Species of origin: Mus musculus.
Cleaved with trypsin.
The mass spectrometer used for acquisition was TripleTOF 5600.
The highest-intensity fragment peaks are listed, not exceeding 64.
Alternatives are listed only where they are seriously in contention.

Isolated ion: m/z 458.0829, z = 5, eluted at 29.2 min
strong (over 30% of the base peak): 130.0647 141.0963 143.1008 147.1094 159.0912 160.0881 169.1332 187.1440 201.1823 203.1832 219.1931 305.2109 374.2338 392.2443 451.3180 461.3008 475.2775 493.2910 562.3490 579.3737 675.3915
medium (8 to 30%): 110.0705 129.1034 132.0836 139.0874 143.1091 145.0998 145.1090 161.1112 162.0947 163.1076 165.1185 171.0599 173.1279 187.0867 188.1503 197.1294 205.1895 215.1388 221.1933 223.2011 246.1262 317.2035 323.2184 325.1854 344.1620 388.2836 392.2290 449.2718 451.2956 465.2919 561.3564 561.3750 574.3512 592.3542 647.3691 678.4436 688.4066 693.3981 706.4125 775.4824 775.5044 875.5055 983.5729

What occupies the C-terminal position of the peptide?
Lysine [K].

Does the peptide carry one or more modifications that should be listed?
Yes, it is modified: an iTRAQ 8-plex tag on the N-terminus, an iTRAQ 8-plex tag on K8 and an iTRAQ 8-plex tag on K12.

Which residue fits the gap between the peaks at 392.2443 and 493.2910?
Peak-to-peak difference 101.0467; matches threonine (T), residue mass 101.0477.

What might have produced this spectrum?
(itraq8)-STVTLSWK(itraq8)PVQK(itraq8)
ID confidence: 99%

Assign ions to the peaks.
{"159.0912": "imm(W)", "305.2109": "intact tag", "325.1854": "PVQ internal", "392.2443": "b1", "451.3180": "y1", "465.2919": "y6^3", "475.2775": "b2-18", "493.2910": "b2", "562.3490": "y2-17", "574.3512": "b3-18", "579.3737": "y2", "592.3542": "b3", "675.3915": "b4-18", "678.4436": "y3", "688.4066": "SWK(itraq8)-18 internal", "693.3981": "b4", "706.4125": "SWK(itraq8) internal", "775.5044": "y4", "875.5055": "b6-18"}

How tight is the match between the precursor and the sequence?
The m/z calculates to 458.0848, so the error is -4.1 ppm.

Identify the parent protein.
Apoptosis inhibitor 5 (Api5, O35841), residues 437 to 448.

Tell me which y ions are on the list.
y1, y2, y3, y4 and y6.

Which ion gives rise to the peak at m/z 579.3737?
Peak m/z 579.3737 -> y2: the last 2 residues (QK), charge 1+.